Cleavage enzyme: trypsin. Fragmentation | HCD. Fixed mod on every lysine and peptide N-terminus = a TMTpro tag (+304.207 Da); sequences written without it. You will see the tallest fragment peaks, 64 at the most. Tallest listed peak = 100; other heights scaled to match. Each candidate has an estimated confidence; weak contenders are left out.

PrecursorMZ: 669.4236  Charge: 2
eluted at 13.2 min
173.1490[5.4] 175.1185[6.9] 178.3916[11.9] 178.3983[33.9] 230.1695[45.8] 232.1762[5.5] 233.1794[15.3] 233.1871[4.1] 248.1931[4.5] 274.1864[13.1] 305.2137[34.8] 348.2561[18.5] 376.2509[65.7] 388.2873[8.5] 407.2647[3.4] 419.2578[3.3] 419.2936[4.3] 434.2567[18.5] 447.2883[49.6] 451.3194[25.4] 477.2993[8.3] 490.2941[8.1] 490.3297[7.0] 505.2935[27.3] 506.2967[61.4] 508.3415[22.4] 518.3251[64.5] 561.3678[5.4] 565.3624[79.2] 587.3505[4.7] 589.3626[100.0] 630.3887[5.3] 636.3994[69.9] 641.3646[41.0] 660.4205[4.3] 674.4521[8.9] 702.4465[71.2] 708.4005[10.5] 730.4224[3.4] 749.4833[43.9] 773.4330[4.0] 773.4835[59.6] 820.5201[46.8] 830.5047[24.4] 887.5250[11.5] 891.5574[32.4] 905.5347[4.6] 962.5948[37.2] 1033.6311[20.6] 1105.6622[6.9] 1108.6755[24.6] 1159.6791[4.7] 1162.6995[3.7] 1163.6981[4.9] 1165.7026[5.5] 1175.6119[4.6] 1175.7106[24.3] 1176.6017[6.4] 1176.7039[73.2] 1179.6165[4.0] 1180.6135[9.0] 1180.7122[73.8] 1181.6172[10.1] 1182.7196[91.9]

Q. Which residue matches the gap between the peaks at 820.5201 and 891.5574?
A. The gap is 71.0373, which matches alanine (A), residue mass 71.0371.

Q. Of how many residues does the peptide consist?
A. 9 residues in total.

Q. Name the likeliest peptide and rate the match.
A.
* AAAALAGGK	0.99

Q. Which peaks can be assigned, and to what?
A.
- 305.2137: tag ion
- 348.2561: a1
- 376.2509: b1
- 419.2936: a2
- 447.2883: b2
- 451.3194: y1
- 490.3297: a3
- 508.3415: y2
- 518.3251: b3
- 561.3678: a4
- 565.3624: y3
- 589.3626: b4
- 636.3994: y4
- 660.4205: prec-H2O^2
- 674.4521: a5
- 702.4465: b5
- 749.4833: y5
- 773.4835: b6
- 820.5201: y6
- 830.5047: b7
- 887.5250: b8
- 891.5574: y7
- 962.5948: y8

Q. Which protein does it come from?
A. Small ribosomal subunit protein eS25A (RPS25A, Q3E792), residues 13 to 21 (other genes whose proteins hold it: 1).